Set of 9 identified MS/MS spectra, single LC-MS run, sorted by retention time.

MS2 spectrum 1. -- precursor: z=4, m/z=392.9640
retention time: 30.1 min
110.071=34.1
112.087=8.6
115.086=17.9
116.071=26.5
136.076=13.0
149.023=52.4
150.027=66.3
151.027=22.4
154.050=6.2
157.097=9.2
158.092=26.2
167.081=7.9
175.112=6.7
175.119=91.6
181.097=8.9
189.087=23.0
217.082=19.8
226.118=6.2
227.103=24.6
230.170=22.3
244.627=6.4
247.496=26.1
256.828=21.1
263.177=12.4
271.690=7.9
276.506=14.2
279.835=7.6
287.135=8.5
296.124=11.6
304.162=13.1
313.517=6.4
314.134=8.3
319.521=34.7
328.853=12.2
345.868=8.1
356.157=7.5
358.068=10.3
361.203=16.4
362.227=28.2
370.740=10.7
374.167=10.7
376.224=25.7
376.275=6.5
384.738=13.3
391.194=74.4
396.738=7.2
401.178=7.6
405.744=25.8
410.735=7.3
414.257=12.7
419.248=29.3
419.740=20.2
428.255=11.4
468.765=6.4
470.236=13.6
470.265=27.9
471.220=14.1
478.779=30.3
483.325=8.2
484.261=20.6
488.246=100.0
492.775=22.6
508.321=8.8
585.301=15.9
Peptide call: (+229.16)-RRPESEPPSER
Probability: 99%
Alternative assignments: none in contention
Modified residues: a TMT 6/10/11-plex tag on the N-terminus; Chemical formula: C62[13C]4H110N21[15N]O22; Taxon: Homo sapiens
Fragment ions:
mz,ion
112.087,immonium R-17
158.092,y1-17
175.119,y1
189.087,internal ES-28
217.082,internal ES
227.103,internal PE
230.170,whole tag
244.627,y4(2+)
256.828,b4(3+)
263.177,b2-17(2+)
271.690,b2(2+)
287.135,y2-17
296.124,internal PES-18
304.162,y2
314.134,internal PES
328.853,b6(3+)
361.203,b7(3+)
374.167,y3-17
376.224,b4-17(2+)
384.738,b4(2+)
391.194,y3
419.248,b5-18(2+)
419.740,b5-17(2+)
428.255,b5(2+)
470.236,y4-18
471.220,y4-17
484.261,b6-17(2+)
488.246,y4
492.775,b6(2+)
585.301,y5

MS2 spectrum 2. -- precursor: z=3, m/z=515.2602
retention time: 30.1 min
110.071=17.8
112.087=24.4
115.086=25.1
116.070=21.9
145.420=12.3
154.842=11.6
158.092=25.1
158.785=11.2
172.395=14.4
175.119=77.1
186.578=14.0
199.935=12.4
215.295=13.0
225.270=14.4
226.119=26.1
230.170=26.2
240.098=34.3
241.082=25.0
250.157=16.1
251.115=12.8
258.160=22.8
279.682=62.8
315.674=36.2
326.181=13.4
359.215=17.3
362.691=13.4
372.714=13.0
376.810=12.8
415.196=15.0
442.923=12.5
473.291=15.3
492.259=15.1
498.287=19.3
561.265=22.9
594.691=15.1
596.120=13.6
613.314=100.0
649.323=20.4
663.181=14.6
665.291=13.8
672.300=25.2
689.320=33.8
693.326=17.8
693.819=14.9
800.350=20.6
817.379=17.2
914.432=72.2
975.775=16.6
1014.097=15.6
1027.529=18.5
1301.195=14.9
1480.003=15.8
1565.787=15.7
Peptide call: (+229.16)-ERDPQQEQER
Probability: 99%
Alternative assignments: none in contention
Modified residues: a TMT 6/10/11-plex tag on the N-terminus; Chemical formula: C59[13C]4H103N20[15N]O24; Taxon: Homo sapiens
Fragment ions:
mz,ion
112.087,immonium R-17
158.092,y1-17
175.119,y1
226.119,internal PQ
230.170,whole tag
258.160,b2(2+)
315.674,b3(2+)
359.215,b1
415.196,y3-17
492.259,b6(2+)
498.287,b2-17
561.265,y4
613.314,b3-17
672.300,y5-17
689.320,y5
800.350,y6-17
817.379,y6
914.432,y7

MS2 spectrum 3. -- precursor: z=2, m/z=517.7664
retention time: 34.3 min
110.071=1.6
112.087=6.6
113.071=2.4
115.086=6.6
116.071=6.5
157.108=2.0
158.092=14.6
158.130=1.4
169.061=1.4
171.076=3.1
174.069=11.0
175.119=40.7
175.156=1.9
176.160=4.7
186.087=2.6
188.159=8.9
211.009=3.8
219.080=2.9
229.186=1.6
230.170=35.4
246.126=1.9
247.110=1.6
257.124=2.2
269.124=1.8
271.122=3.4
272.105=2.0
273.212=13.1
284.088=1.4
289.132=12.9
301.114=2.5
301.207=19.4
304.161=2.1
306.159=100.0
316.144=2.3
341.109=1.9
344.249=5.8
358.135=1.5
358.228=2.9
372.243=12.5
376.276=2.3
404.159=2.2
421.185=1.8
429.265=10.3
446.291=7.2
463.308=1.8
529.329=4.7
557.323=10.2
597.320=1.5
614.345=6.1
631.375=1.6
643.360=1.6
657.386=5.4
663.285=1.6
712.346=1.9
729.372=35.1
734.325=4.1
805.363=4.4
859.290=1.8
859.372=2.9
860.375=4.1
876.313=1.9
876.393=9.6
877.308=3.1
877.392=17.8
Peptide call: (+229.16)-AAGQGDMR
Probability: 99%
Alternative assignments: none in contention
Modified residues: a TMT 6/10/11-plex tag on the N-terminus; Chemical formula: C38[13C]4H72N13[15N]O14S; Taxon: Homo sapiens
Fragment ions:
mz,ion
112.087,immonium R-17
157.108,y1-18
158.092,y1-17
175.119,y1
186.087,internal GQ
230.170,whole tag
257.124,internal AGQ
273.212,a1
289.132,y2-17
301.114,internal QGD
301.207,b1
306.159,y2
344.249,a2
358.135,internal GQGD
372.243,b2
404.159,y3-17
421.185,y3
429.265,b3
529.329,a4
557.323,b4
597.320,b5-17
614.345,b5
663.285,y6
712.346,b6-17
729.372,b6
734.325,y7

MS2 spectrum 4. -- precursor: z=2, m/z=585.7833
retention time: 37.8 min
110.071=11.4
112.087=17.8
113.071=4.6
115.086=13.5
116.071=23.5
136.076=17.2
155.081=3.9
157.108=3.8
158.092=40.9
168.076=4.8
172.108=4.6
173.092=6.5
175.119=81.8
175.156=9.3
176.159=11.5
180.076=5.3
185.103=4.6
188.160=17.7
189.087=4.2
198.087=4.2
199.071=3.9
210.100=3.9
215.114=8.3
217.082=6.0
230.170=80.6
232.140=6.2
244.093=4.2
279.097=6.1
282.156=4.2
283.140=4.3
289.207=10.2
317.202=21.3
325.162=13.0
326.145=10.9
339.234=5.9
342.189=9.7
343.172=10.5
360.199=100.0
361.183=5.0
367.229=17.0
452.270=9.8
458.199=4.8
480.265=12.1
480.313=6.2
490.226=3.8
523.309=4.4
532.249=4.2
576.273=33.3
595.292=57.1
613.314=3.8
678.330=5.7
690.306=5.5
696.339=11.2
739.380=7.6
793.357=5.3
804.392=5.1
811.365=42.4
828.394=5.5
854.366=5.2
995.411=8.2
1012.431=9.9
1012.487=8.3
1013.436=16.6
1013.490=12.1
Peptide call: (+229.16)-SYDTDQGR
Probability: 99%
Alternative assignments: none in contention
Modified residues: a TMT 6/10/11-plex tag on the N-terminus; Chemical formula: C45[13C]4H76N13[15N]O19; Taxon: Homo sapiens
Fragment ions:
mz,ion
112.087,immonium R-17
136.076,immonium Y
157.108,y1-18
158.092,y1-17
175.119,y1
189.087,internal DT-28
199.071,internal DT-18
215.114,y2-17
217.082,internal DT
230.170,whole tag
232.140,y2
244.093,internal DQ
279.097,internal YD
289.207,a1
317.202,b1
342.189,y3-18
343.172,y3-17
360.199,y3
452.270,a2
458.199,y4-17
480.265,b2
576.273,y5
595.292,b3
678.330,b4-18
696.339,b4
793.357,b5-18
811.365,b5
854.366,y7

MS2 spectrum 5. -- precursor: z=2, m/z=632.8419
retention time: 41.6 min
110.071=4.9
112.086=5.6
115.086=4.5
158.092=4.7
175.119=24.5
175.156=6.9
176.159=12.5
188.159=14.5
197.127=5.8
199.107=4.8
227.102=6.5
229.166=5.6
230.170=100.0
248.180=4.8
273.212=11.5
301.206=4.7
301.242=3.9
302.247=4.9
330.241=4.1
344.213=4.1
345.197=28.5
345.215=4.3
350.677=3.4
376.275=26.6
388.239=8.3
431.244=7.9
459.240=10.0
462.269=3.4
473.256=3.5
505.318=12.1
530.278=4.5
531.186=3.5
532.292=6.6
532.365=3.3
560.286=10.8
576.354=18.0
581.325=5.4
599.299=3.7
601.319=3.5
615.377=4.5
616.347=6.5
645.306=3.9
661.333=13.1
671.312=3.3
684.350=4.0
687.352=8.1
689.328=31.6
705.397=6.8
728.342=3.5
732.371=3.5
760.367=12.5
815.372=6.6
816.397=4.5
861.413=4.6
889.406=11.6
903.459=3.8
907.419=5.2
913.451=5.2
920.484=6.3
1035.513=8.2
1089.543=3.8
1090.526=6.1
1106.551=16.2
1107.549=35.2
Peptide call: (+229.16)-DNTEAEK(+229.16)
Probability: 99%
Alternative assignments: none in contention
Modified residues: a TMT 6/10/11-plex tag on the N-terminus and a TMT 6/10/11-plex tag on K7; Chemical formula: C47[13C]8H91N11[15N]2O20; Taxon: Homo sapiens
Fragment ions:
mz,ion
230.170,whole tag
345.197,b1
376.275,y1
431.244,a2
459.240,b2
505.318,y2
532.292,a3
560.286,b3
576.354,y3
661.333,a4
671.312,b4-18
689.328,b4
705.397,y4
732.371,a5
760.367,b5
861.413,a6
889.406,b6
903.459,y6-17
920.484,y6

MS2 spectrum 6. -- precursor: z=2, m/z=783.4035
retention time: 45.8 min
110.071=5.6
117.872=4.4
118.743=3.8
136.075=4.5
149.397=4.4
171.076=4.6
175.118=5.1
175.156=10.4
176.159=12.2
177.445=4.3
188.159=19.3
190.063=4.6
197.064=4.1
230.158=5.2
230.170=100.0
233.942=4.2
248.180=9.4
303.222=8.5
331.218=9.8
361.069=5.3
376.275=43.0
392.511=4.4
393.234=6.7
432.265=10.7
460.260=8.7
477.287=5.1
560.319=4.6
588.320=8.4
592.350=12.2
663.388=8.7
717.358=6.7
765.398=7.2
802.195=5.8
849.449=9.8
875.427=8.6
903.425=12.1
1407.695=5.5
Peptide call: (+229.16)-TEQEGEASEK(+229.16)
Probability: 99%
Alternative assignments: none in contention
Modified residues: a TMT 6/10/11-plex tag on the N-terminus and a TMT 6/10/11-plex tag on K10; Chemical formula: C59[13C]8H110N14[15N]2O26; Taxon: Homo sapiens
Fragment ions:
mz,ion
230.170,whole tag
303.222,a1
331.218,b1
376.275,y1
432.265,a2
460.260,b2
560.319,a3
588.320,b3
592.350,y3
663.388,y4
717.358,b4
849.449,y6
875.427,a6
903.425,b6

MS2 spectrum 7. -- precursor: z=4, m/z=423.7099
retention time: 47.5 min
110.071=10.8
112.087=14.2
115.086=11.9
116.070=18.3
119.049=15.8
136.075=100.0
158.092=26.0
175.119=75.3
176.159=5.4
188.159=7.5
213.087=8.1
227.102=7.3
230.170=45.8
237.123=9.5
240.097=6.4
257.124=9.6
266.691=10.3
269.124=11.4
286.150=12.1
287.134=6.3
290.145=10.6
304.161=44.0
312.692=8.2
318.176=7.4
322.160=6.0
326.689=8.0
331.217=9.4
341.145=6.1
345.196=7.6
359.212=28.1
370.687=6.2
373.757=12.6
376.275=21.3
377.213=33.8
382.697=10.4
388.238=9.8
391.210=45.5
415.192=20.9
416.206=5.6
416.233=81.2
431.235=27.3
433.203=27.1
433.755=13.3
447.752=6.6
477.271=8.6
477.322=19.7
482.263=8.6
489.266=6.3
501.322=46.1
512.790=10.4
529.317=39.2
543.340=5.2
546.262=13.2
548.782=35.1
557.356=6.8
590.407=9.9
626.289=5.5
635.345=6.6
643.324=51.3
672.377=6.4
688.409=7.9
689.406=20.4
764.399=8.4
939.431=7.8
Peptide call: (+229.16)-HREELSDYEER
Probability: 99%
Alternative assignments: none in contention
Modified residues: a TMT 6/10/11-plex tag on the N-terminus; Chemical formula: C68[13C]4H111N20[15N]O26; Taxon: Homo sapiens
Fragment ions:
mz,ion
110.071,immonium H
112.087,immonium R-17
136.075,immonium Y
158.092,y1-17
175.119,y1
230.170,whole tag
286.150,y2-18
287.134,y2-17
304.161,y2
318.176,b3-17(2+)
326.689,b3(2+)
382.697,b4-17(2+)
391.210,b4(2+)
415.192,y3-18
433.203,y3
447.752,b5(2+)
482.263,b6-18(2+)
548.782,b7(2+)
635.345,b3-17

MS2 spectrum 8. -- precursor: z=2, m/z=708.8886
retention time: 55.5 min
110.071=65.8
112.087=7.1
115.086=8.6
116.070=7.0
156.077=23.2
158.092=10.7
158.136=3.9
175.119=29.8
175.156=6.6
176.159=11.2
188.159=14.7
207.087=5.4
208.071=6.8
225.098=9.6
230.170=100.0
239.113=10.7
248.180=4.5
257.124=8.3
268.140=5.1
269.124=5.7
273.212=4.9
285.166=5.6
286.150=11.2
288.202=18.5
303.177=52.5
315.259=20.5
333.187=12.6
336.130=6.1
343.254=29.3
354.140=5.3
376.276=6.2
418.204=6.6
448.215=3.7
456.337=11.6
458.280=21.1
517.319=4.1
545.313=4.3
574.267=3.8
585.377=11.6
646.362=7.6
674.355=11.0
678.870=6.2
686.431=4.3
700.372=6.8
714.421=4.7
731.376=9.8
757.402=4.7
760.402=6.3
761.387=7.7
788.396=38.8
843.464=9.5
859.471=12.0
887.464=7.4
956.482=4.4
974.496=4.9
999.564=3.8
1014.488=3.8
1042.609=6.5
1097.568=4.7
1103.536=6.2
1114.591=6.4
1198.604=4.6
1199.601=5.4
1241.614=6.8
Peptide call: (+229.16)-LLEEERDQR
Probability: 99%
Alternative assignments: none in contention
Modified residues: a TMT 6/10/11-plex tag on the N-terminus; Chemical formula: C56[13C]4H102N17[15N]O21; Taxon: Homo sapiens
Fragment ions:
mz,ion
112.087,immonium R-17
158.092,y1-17
175.119,y1
230.170,whole tag
285.166,y2-18
286.150,y2-17
303.177,y2
315.259,a1
343.254,b1
418.204,y3
456.337,b2
585.377,b3
686.431,a4
700.372,parent-17(2+)
714.421,b4
843.464,b5
999.564,b6
1097.568,b7-17
1114.591,b7

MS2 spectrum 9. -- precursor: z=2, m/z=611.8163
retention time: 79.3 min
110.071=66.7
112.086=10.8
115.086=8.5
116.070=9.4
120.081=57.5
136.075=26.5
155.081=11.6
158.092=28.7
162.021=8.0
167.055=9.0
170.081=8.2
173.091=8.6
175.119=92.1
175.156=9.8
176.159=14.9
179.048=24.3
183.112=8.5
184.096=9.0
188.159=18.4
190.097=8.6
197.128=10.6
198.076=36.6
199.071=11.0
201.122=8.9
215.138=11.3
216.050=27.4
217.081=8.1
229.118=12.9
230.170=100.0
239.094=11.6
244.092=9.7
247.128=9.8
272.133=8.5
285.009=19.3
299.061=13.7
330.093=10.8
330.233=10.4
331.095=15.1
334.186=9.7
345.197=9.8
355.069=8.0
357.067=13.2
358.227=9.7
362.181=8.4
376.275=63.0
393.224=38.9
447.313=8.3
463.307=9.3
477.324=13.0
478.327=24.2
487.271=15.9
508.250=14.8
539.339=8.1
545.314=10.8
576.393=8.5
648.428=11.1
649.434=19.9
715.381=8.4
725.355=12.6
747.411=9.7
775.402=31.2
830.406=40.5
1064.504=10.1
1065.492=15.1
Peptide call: (+229.16)-QELDDAFR
Probability: 99%
Alternative assignments: none in contention
Modified residues: a TMT 6/10/11-plex tag on the N-terminus; Chemical formula: C50[13C]4H84N13[15N]O18; Taxon: Homo sapiens
Fragment ions:
mz,ion
112.086,immonium R-17
120.081,immonium F
158.092,y1-17
175.119,y1
230.170,whole tag
330.233,a1
358.227,b1
393.224,y3
487.271,b2
508.250,y4
715.381,b4
830.406,b5

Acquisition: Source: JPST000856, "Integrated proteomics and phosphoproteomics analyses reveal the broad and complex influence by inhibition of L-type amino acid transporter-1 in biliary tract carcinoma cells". The sample was obtained from Homo sapiens. Conditions of this sample: strain: KKU-213; material: biliary tract cancer cells; extract: whole proteome. The sample was digested using trypsin. Data were collected on Q Exactive.